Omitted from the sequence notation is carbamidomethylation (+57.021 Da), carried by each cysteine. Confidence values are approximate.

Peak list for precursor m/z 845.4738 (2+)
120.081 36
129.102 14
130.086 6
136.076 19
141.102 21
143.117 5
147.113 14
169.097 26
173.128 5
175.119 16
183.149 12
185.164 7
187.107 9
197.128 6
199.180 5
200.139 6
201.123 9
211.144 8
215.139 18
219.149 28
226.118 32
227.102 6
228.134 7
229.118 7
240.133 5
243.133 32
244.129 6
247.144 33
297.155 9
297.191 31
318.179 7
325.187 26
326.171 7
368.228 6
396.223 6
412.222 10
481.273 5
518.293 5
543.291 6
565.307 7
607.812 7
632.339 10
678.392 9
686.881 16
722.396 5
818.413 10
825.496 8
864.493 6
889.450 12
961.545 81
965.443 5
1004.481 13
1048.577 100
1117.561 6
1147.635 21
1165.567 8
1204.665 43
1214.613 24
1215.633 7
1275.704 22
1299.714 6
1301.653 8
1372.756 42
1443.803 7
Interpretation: VFAPAGVSPSVLNLYR
Posterior probability: 99%
Mods: none
Formula: C79H124N20O21
Theoretical neutral mass: 1688.9250 Da
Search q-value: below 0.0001
From protein: Vitellogenin 2 (vtg2, Q1MTC4)
Position in protein: 119-134
Organism: Danio rerio
What each peak is:
- 175.119: y1
- 565.307: y4
- 678.392: y5
- 864.493: y7
- 961.545: y8
- 481.273: y8 2+
- 1048.577: y9
- 1147.635: y10
- 1204.665: y11
- 1275.704: y12
- 1372.756: y13
- 686.881: y13 2+
- 1443.803: y14
- 722.396: y14 2+
- 247.144: b2
- 318.179: b3
- 543.291: b6
- 219.149: a2
- 141.102: int(AP-CO)
- 169.097: int(AP)
- 187.107: int(VS)
- 200.139: int(LN-CO)
- 226.118: int(PAG)
- 228.134: int(LN)
- 240.133: int(APA)
- 244.129: int(GVS)
- 297.155: int(APAG)
- 325.187: int(PAGV)
- 120.081: imm F
- 136.076: imm Y
Likely also present: IEFSPLDAWNSGVQK (2+), giving y1 147.113, b2 243.133, y5 518.293, y6 632.339, y7 818.413, y8 889.450, y9 1004.481, y10 1117.561, y11 1214.613, y12 1301.653

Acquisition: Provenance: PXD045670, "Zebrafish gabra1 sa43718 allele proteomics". The sample material stems from Danio rerio. Recorded for this sample: material: whole brain homogenate. Digestion: trypsin. Analysis was carried out on Q Exactive.